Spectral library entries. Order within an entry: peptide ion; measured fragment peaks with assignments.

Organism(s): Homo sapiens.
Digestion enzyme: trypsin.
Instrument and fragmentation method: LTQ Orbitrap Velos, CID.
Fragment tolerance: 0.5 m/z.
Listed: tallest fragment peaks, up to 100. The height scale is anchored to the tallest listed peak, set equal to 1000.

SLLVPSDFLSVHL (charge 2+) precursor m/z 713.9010
-----
269.27 : 46 y2+
270.38 : 11
282.36 : 11
313.59 : 15
314.29 : 234 b3+
315.30 : 33
385.34 : 69 a4+
386.40 : 21
394.93 : 15
413.28 : 296 b4+
414.41 : 81 b4+ iso1
437.49 : 11
455.35 : 40 y4+
456.37 : 28
482.93 : 15
488.22 : 12
508.05 : 79 y9++
548.70 : 11
557.23 : 21
557.91 : 18
558.63 : 15
578.31 : 10
582.16 : 14
593.39 : 17
601.48 : 24
613.99 : 83 y11++
614.90 : 11
629.28 : 22
643.22 : 12
648.61 : 27
651.17 : 14
651.87 : 13
662.25 : 10
671.50 : 10
675.33 : 22
684.07 : 15
686.54 : 10
690.23 : 15
691.47 : 17
695.43 : 32 b7-NH3+
696.54 : 44
701.28 : 20
702.41 : 12
703.91 : 23
705.11 : 45 p-H2O++
738.89 : 10
751.18 : 27
783.96 : 11
796.93 : 12
804.51 : 15
819.34 : 16
835.70 : 19
839.81 : 11
863.17 : 24
884.37 : 10
962.92 : 18
967.62 : 11
972.58 : 45 b9+
973.62 : 29 b9+ iso1
1012.83 : 19
1014.54 : 1000 y9+
1015.57 : 531 y9+ iso1
1016.64 : 153
1028.28 : 11
1064.57 : 11
1113.66 : 56 y10+
1114.58 : 31 y10+ iso1
1115.72 : 30
1158.75 : 19
1159.50 : 15
1209.53 : 14
1226.72 : 27 y11+
-----
Conf.: confident